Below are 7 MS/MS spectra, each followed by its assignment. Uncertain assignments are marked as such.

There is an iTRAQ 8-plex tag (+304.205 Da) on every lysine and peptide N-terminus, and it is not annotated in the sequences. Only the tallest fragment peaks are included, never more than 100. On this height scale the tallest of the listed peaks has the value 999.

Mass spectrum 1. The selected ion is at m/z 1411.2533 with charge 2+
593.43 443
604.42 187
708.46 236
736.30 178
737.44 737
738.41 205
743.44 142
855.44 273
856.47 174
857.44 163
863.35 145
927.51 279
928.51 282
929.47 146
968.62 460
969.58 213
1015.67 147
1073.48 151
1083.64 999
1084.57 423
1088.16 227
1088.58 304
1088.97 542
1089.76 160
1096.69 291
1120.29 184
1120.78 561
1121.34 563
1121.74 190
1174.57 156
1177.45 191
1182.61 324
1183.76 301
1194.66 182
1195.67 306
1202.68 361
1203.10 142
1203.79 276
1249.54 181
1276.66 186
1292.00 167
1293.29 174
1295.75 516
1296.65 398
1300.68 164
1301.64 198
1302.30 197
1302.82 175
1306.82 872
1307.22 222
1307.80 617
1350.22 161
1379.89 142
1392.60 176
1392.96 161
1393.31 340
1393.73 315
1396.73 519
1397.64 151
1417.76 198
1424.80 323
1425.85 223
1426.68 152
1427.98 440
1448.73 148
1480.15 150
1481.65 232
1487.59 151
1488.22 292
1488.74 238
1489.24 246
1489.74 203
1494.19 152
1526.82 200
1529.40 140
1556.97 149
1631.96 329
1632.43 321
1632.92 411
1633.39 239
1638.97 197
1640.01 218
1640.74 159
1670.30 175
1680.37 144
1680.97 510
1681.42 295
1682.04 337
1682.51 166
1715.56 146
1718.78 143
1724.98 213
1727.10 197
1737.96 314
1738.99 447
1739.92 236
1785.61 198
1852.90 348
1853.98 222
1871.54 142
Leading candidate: LGEHNIN(deam)VLEGNEQFVNSAK (confidence 0.85) / LGEHNIDVLEGGEQFIDAEK (confidence 0.10)
More than one sequence is compatible with the scan.
Theoretical neutral mass: 2820.4867 Da
Observed mass: 2820.492 Da
Ions assigned (best match):
1083.64,b7
1295.75,b9
968.62,b6
1738.99,y13
1084.57,b7 iso1
1296.65,b9 iso1
1202.68,y19++
1852.90,b14
1182.61,b8
1424.80,b10
1183.76,b8 iso1
855.44,b5
1739.92,y13 iso1
1425.85,b10 iso1
1853.98,y14
1640.01,y12
1724.98,b13
969.58,y6
1526.82,y11
604.42,b3
856.47,b5 iso1

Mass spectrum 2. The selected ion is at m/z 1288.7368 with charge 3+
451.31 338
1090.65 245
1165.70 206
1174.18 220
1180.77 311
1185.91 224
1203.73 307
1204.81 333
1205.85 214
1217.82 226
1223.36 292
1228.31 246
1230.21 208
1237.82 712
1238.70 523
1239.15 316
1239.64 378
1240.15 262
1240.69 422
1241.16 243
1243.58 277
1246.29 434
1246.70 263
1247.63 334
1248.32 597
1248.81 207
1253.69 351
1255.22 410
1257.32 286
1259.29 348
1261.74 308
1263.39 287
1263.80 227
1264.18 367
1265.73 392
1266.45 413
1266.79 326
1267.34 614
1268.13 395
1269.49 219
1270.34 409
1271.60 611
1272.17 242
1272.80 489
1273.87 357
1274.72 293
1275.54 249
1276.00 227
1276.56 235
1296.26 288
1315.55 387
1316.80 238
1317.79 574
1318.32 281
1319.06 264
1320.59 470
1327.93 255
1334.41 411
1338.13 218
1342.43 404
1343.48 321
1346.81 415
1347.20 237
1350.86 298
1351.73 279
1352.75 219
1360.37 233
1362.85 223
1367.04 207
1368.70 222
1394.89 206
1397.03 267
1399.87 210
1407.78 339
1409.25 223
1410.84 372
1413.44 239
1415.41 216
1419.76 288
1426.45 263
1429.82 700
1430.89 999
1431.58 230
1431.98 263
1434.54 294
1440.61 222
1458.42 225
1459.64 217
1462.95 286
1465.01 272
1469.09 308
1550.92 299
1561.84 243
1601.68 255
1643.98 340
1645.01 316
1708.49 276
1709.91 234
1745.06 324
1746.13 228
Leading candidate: SENVQDLLLLDVTPLSLGIETAGGVM(ox)TVLIK at M+1 (confidence 0.30)
Observed mass: 3863.189 Da (M+1 peak)
Ions assigned:
1237.82,y9
1429.82,b10
1238.70,y9 iso1
1342.43,b23++
1643.98,b12
451.31,y1
1745.06,b13
1645.01,b12 iso1
1180.77,y8
1203.73,b8
1090.65,b7
1316.80,b9
1746.13,b13 iso1
1217.82,y21++

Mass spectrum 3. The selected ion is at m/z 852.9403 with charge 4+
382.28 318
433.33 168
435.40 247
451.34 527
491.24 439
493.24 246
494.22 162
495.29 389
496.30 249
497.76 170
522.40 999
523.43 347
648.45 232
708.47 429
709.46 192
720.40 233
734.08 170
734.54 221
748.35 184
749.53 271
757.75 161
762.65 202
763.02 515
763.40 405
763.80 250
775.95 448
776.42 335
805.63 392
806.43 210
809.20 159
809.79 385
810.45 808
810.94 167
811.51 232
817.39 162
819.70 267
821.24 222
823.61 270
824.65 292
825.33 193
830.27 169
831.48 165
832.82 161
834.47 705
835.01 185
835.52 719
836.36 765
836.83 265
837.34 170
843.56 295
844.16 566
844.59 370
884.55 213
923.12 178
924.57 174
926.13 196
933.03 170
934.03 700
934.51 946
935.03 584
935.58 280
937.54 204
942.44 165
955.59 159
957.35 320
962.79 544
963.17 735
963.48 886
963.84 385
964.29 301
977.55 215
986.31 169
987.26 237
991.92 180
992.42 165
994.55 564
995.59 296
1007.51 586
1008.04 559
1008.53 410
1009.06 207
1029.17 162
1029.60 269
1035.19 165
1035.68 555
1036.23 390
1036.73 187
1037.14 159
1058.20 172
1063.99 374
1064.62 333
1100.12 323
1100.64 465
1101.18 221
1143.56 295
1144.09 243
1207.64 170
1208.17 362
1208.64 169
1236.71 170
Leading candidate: SGPFGQIFRPDNFVFGQ(deam)SGAGNN(deam)WAK (confidence 0.40) / SGPFGQ(deam)IFRPDNFVFGQSGAGNN(deam)WAK (confidence 0.20) / SGPFGQIFRPDNFVFGQSGAGN(deam)NWAK at M+1 (confidence 0.20) / SGPFGQIFRPDN(deam)FVFGQSGAGNN(deam)WAK (confidence 0.15)
Observed mass: 3407.732 Da
Ions assigned (best match):
522.40,y2
934.03,b14++
1007.51,b15++
994.55,y6
451.34,y1
1100.64,b17++
708.47,y3
1036.23,b16++
844.59,y20+++
1208.17,b20++
523.43,y2 iso1
995.59,y6 iso1
823.61,y4
1144.09,b18++
977.55,y6-NH3
884.55,b13++
937.54,y5
709.46,y3 iso1
1058.20,y17++
1236.71,b21++
433.33,y1-H2O

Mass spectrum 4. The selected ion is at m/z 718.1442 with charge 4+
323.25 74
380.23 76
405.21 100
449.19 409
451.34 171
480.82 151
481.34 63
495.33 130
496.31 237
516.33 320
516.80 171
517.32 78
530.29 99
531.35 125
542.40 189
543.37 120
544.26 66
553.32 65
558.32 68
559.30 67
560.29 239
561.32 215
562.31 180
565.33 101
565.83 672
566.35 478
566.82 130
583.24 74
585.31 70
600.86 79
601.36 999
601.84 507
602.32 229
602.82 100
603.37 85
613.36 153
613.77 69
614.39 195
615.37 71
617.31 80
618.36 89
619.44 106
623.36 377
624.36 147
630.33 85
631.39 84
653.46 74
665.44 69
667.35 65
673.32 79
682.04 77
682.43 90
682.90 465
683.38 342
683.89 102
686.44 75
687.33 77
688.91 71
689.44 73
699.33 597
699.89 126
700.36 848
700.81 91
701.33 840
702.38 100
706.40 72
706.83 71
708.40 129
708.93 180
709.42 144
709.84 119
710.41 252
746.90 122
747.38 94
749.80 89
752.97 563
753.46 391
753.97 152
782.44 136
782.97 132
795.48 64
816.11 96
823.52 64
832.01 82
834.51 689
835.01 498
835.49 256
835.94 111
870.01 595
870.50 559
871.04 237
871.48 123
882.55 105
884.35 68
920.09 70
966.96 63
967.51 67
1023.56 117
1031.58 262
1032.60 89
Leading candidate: SINPDEAVAYGAAVQAAILSGDK at M+1 (confidence 0.90)
Theoretical neutral mass: 2867.5490 Da
Observed mass: 2868.548 Da (M+1 peak)
Ions assigned:
601.36,b3-H2O or b9++
834.51,y14++
870.01,y15++
752.97,y13++
566.35,y2
623.36,y3
1031.58,b7
710.41,y4
451.34,y1
624.36,y3 iso1
782.44,b13++
746.90,b12++
1023.56,b18++
619.44,b3
1032.60,b7 iso1
832.01,b14++
653.46,y10++
688.91,y11++
823.52,y5
966.96,b17++

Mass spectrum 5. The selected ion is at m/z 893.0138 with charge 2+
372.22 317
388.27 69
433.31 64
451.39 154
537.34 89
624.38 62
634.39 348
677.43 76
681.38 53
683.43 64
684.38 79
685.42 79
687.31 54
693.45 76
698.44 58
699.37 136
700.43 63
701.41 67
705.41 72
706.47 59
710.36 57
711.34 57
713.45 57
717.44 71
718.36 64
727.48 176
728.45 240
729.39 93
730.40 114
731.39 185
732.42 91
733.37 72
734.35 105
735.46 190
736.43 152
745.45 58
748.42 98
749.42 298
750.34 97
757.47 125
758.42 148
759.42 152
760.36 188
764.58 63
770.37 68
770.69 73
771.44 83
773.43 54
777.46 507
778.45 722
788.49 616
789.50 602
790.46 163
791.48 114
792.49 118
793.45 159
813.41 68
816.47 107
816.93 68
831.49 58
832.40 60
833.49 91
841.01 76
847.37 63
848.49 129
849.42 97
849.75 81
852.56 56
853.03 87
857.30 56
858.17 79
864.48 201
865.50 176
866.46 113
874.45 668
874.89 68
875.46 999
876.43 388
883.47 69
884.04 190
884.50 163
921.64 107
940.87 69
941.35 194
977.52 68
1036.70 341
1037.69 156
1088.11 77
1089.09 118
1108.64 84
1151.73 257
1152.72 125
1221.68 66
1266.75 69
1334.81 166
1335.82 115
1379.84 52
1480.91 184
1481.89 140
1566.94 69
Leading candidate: TLN(deam)N(deam)DIMLIK (confidence 0.98)
Theoretical neutral mass: 1784.0215 Da
Observed mass: 1784.013 Da
Ions assigned:
634.39,b3
1036.70,y6
749.42,b4
1151.73,y7
864.48,b5
884.04,precursor-H2O++
731.39,b4-H2O
1334.81,b9
1037.69,y6 iso1
451.39,y1
1152.72,y7 iso1
1335.82,b9 iso1
921.64,y5
750.34,b4 iso1
1108.64,b7
677.43,y3
1266.75,y8
977.52,b6
1221.68,b8
433.31,y1-H2O
847.37,b5-NH3
1379.84,y9

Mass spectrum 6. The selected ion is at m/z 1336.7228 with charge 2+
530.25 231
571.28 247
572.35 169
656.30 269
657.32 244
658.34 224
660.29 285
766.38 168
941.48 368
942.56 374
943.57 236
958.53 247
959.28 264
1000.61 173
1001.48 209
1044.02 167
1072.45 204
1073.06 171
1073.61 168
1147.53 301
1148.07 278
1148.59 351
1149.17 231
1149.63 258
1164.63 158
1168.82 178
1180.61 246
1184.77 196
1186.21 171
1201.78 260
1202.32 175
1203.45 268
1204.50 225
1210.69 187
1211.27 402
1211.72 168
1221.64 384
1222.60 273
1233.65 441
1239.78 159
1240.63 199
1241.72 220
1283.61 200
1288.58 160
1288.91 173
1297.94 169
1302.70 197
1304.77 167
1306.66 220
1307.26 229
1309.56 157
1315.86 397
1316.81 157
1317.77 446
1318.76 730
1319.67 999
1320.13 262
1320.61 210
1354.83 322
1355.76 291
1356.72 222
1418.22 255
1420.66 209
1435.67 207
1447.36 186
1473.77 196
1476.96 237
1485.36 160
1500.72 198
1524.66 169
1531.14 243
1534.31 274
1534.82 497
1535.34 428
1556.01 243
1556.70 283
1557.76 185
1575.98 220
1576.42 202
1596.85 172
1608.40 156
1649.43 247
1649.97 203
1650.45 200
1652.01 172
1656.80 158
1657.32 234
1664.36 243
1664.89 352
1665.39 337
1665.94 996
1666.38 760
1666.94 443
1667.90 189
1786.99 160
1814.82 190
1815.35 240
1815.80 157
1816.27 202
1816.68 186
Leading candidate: not identified
Observed mass: 2671.431 Da

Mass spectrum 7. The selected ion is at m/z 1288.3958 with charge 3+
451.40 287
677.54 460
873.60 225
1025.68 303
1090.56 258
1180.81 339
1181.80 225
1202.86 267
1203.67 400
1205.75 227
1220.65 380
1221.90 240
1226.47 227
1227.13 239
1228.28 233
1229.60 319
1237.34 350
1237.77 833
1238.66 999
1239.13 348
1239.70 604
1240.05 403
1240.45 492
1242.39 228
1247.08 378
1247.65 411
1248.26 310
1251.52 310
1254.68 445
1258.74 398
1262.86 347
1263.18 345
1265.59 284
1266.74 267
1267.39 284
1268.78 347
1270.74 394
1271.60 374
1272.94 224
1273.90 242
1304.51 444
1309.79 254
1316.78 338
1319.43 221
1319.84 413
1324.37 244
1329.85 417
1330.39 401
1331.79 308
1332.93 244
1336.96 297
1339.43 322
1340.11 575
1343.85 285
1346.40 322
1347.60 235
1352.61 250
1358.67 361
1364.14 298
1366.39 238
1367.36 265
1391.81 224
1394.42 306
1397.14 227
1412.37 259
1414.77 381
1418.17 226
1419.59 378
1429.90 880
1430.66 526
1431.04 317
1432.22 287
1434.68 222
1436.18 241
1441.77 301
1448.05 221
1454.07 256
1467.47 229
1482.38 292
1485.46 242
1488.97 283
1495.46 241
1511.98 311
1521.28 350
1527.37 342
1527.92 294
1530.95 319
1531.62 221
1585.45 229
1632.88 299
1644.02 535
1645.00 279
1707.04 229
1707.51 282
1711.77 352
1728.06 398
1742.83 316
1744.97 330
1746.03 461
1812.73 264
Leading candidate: SENVQDLLLLDVTPLSLGIETAGGVM(ox)TVLIK (confidence 0.85)
Theoretical neutral mass: 3862.1838 Da
Observed mass: 3862.166 Da
Ions assigned:
1429.90,b10
1237.77,y9
1644.02,b12
677.54,y3
1203.67,b8
1180.81,y8
1316.78,b9
1744.97,b13
1527.92,b11-NH3
451.40,y1
1645.00,b12 iso1
1090.56,b7
1707.04,b30++
1181.80,y8 iso1
1391.81,y11-H2O

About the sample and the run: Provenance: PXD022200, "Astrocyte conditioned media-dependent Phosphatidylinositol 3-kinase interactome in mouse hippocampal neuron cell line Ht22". The specimen is from Mus musculus. The study asks which proteins bind neuronal PI3K in response to astrocyte-secreted signals. Recorded for this sample: strain: Ht22; material: cells; extract: PI3K p85 immunoprecipitate; mixed channels: astrocyte conditioned media x3, cell-free media x3, blocking-peptide negative control. Cleavage enzyme: trypsin. Data were collected with CID fragmentation on Orbitrap Fusion. Low-resolution MS/MS; allow 0.5 m/z on fragment masses.